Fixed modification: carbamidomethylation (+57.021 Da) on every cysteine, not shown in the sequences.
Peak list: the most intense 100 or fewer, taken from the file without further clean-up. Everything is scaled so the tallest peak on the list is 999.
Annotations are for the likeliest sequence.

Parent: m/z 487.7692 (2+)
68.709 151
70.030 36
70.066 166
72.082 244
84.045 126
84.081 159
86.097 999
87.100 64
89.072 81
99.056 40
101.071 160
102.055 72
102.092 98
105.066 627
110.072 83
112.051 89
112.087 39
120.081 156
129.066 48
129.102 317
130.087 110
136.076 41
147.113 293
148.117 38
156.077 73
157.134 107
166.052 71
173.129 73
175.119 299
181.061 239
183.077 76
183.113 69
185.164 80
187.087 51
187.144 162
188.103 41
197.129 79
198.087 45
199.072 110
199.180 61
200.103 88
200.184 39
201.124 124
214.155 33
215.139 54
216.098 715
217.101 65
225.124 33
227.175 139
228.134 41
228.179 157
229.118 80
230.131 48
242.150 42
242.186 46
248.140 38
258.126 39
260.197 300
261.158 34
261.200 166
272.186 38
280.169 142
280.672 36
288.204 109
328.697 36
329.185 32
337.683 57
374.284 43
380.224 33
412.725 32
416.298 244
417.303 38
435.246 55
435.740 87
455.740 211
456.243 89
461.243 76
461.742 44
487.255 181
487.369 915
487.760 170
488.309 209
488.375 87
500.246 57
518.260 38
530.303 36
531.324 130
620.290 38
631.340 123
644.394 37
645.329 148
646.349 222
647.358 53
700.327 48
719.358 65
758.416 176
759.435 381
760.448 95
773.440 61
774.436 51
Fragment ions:
m/z 147.113: y1 +K
m/z 416.298: y3 +LR
m/z 531.324: y4 +D
m/z 646.349: y5 +D
m/z 759.435: y6 +L
m/z 380.224: y6++
m/z 216.098: b2 +SQ
m/z 329.185: b3 +L
m/z 129.102: y1-H2O
m/z 130.087: y1-NH3
m/z 435.246: y7-H2O++
m/z 435.740: y7-NH3++
m/z 198.087: b2-H2O
m/z 199.072: b2-NH3
m/z 188.103: a2
m/z 500.246: int DDLR
m/z 84.045: imm Q-NH3
m/z 84.081: imm K-NH3
m/z 86.097: imm L/I
m/z 101.071: imm Q
m/z 112.087: imm R-NH3
m/z 87.100: imm L/I 13C
m/z 148.117: y1 13C
m/z 217.101: b2 13C
m/z 417.303: y3 13C
m/z 647.358: y5 13C
Plausible peptides:
1. SQLDDLRK [0.99]
Molecular formula: C40H71N13O15
Monoisotopic mass: 973.5193 Da
Precursor error: +4.7 ppm
Share of listed intensity explained: 36%
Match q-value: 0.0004
Source protein: Uncharacterized protein LOC566445 (si:dkey-183i3.5, A0AB13A9X0)
Order taken from the database: S1-Q2, L6-R7

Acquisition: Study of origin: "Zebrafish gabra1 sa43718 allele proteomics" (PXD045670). Material from Danio rerio was analysed. Sample conditions: material: whole brain homogenate. Enzyme: trypsin. Mass spectrometer used: Q Exactive.